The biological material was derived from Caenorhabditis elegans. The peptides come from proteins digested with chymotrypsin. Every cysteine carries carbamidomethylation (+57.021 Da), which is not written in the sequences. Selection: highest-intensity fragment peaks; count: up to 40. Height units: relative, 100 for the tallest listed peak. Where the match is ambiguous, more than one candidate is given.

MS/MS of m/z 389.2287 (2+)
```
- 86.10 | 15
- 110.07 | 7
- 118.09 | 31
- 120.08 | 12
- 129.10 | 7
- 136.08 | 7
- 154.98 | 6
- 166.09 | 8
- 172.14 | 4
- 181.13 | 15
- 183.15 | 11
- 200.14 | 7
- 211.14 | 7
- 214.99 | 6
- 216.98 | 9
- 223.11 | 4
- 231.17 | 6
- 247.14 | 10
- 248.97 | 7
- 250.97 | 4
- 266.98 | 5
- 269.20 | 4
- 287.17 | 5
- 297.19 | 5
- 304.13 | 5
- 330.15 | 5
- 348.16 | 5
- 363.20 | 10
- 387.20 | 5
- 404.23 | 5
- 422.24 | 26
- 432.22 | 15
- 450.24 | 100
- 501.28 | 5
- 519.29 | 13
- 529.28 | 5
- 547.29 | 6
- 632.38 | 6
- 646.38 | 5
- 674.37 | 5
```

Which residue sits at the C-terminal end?
V = valine.

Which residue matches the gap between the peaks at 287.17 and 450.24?
A gap of 163.07 fits tyrosine (Y), residue mass 163.06.

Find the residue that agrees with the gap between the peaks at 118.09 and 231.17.
The gap is 113.08, which matches leucine or isoleucine (L/I), residue mass 113.08.

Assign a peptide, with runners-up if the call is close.
KASYPLV (probable, 85%); or FKSSPLV (outside chance, 10%)

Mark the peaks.
  118.09 y(1)
  231.17 y(2)
  200.14 b(2)
  287.17 b(3)
  450.24 b(4)
  547.29 b(5)
  432.22 b(4)-18
  529.28 b(5)-18
  172.14 a(2)
  422.24 a(4)
  519.29 a(5)
  183.15 internal PL-28
  211.14 internal PL
  330.15 internal SYP-18
  348.16 internal SYP
  86.10 immonium L/I
  136.08 immonium Y

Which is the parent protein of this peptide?
Cathepsin L-like (cpl-1, O45734), residues 331 to 337.

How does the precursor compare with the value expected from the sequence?
We calculate m/z 389.2289, so the error is -0.5 ppm.